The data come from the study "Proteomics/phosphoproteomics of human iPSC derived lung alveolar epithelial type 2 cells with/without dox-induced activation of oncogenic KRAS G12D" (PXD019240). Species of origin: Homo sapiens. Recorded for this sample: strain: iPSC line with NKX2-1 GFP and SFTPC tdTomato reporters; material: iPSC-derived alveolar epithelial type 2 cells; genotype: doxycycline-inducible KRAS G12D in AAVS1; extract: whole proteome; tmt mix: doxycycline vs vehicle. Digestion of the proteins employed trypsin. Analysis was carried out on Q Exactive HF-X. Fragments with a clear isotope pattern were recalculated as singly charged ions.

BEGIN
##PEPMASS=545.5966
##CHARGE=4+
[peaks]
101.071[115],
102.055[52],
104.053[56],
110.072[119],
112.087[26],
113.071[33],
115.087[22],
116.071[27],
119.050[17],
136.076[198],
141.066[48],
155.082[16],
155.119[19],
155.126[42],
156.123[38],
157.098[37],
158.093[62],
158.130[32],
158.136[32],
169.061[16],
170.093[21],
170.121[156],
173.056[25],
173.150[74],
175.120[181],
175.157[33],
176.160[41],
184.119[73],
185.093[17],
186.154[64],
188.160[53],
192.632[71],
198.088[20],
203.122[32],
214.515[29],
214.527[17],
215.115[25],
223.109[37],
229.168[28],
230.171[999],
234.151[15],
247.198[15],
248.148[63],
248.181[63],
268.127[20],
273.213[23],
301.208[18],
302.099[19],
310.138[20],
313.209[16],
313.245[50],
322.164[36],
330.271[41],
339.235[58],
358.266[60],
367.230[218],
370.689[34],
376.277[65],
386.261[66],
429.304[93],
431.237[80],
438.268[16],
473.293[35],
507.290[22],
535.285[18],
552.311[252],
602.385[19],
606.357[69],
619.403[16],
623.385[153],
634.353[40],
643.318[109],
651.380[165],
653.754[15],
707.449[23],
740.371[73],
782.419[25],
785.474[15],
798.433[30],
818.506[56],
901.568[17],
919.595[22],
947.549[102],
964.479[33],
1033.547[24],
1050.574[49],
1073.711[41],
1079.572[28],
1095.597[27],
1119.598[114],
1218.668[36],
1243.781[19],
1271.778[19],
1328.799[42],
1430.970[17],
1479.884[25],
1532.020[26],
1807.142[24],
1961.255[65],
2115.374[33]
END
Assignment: (+229.16)-M(+15.99)VATTK(+229.16)PK(+229.16)ATAK(+229.16) - fairly high, 90%
Intensity explained: 23% | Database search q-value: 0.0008 | From protein: Nucleolar and coiled-body phosphoprotein 1 (NOLC1, Q14978) | Residues: 441-452 | Species: Homo sapiens | Neutral mass: 2178.357 Da
Marked peaks: 104.05 = immonium M, 230.17 = tag ion, 358.27 = y1-H2O, 376.28 = y1, 429.30 = y2-H2O, 619.40 = y4, 1073.71 = y6, 1430.97 = y7, 1532.02 = y8